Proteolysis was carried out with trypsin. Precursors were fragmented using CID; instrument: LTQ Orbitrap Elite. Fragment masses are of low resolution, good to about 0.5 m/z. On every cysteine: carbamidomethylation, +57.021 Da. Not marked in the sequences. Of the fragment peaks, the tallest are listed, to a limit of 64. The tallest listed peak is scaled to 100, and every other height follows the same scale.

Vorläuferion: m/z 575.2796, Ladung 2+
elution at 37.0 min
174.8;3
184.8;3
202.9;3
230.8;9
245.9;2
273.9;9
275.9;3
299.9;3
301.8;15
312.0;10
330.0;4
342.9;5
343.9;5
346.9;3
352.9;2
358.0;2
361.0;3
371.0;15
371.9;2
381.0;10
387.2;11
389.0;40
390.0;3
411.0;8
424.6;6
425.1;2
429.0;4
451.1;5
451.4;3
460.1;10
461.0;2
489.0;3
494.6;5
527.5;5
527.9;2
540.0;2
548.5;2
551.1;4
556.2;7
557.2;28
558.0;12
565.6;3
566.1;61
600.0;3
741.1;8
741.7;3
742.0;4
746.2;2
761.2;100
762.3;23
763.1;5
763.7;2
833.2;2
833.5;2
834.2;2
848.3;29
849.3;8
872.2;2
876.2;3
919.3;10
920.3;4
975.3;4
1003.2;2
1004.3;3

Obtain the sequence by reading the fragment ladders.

The 2+ precursor ion, m/z 575.2796, has neutral mass 1148.545 Da.

The y series is read from the C-terminus and starts from water plus a proton (19.018):
y1 174.8: +155.8 = R
y3 387.2: +212.4 = a gap (could be D + P, or L/I + V, in either order)
y(n) 761.2: +374.0 = a gap (residues unknown)
y(n) 848.3: +87.1 = S
y(n) 919.3: +71.0 = A
MH+ exceeds the last y ion by 230.3, corresponding to a gap (could be D + D, or E + T, or M + V, in either order)

b ladder from the N-terminus, baseline proton = 1.007:
b2 230.8: +229.8 = a gap (could be D + D, or E + T, or M + V, in either order)
b3 301.8: +71.0 = A
b4 389.0: +87.2 = S
b6 600.0: +211.0 = a gap (could be N + P, in either order)
b8 876.2: +276.2 = a gap (could be E + F, or E + M(+15.99), or L/I + Y, in either order)
b9 975.3: +99.1 = V
Going from the last b ion to the whole peptide (MH+ minus water): 156.2 = R

The complement of y 387.2 lies 163.4 from b 600.0: Y
The complement of y 387.2 lies 112.8 from b 876.2: L/I

So far the sequence reads [229.8]AS[211.0]YLVR, with masses in place of the unread parts. L is written for L/I.

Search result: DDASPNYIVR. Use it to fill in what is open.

DD accounts for the 229.8 gap (calc. 230.054).
PN accounts for the 211.0 gap (calc. 211.096).
Peptide mass: 1148.546 Da (calculated).

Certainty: very strong
Peak assignments: 174.8: y1+ +R | 387.2: y3+ +IV | 761.2: y6+ +PNY | 381.0: y6++ | 848.3: y7+ +S | 919.3: y8+ +A | 460.1: y8++ | 230.8: b2+ +DD | 301.8: b3+ +A | 389.0: b4+ +S | 600.0: b6+ +PN | 876.2: b8+ +YI | 975.3: b9+ +V | 371.0: b4-H2O+ | 746.2: b7-NH3+ | 202.9: a2+ | 361.0: a4+ | 273.9: y2+ or a3+ | 566.1: precursor-H2O++ | 371.9: b4-H2O+ isotope | 390.0: b4+ isotope | 762.3: y6+ isotope | 849.3: y7+ isotope | 920.3: y8+ isotope